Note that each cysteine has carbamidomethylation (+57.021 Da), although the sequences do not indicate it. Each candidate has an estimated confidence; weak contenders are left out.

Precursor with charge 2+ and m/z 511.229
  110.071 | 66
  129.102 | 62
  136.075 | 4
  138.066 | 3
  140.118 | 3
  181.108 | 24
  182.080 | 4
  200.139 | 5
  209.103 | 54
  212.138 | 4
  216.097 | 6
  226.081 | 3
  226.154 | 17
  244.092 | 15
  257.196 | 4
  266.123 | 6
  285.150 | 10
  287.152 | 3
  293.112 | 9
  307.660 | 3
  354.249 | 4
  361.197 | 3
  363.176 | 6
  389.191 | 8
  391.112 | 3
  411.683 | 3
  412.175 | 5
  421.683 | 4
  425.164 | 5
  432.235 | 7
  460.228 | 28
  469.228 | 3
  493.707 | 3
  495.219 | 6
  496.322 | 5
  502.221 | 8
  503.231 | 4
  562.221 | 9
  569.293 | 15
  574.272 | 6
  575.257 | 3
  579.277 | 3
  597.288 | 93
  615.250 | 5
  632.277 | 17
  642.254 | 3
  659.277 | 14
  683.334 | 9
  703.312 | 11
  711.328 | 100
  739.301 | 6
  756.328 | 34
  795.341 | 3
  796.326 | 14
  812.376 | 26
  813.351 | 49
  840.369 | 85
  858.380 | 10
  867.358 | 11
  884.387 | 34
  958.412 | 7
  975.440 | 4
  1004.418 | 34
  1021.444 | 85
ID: HAGPPHNEY
Estimated probability: 0.99
Mods: none
Calculated mass: 1020.4413 Da
Bonds covered: 8 of 8
Source protein: Xylosyltransferase 2 (XYLT2, Q9H1B5)
Observed mass: 1020.443 Da
Explained peaks: y1 = 182.08; y3 = 425.16; y4 = 562.22; y5 = 659.28; y6 = 756.33; y7 = 813.35; y8 = 884.39; b2 = 209.10; b3 = 266.12; b4 = 363.18; b5 = 460.23; b6 = 597.29; b7 = 711.33; b8 = 840.37; y2-H2O = 293.11; y5-NH3 = 642.25; y6-NH3 = 739.30; y7-H2O = 795.34; y7-NH3 = 796.33; y8-NH3 = 867.36; b6-H2O = 579.28; b8-H2O 2+ = 411.68; b8-NH3 2+ = 412.18; a2 = 181.11; a5 = 432.24; a6 = 569.29; a7 = 683.33; a8 = 812.38; precursor-H2O 2+ = 502.22; precursor = 1021.44; int(NE-CO) = 216.10; int(NE-H2O) = 226.08; int(NE) = 244.09; int(GPPH) = 389.19; int(PPHNE) = 575.26; immonium H = 110.07; immonium Y = 136.08

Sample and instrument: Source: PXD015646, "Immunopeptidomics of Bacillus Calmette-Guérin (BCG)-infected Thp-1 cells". Sample details: organism: Homo sapiens infected with Mycobacterium bovis BCG; strain: THP-1; material: macrophage-like cells (PMA-differentiated); treatment: infection with BCG-GFP; extract: HLA class I-bound peptides (W6/32 immunoprecipitation); fraction: pooled even HPLC fractions. The samples were not digested with a protease. Note that the instrument was Orbitrap Fusion Lumos.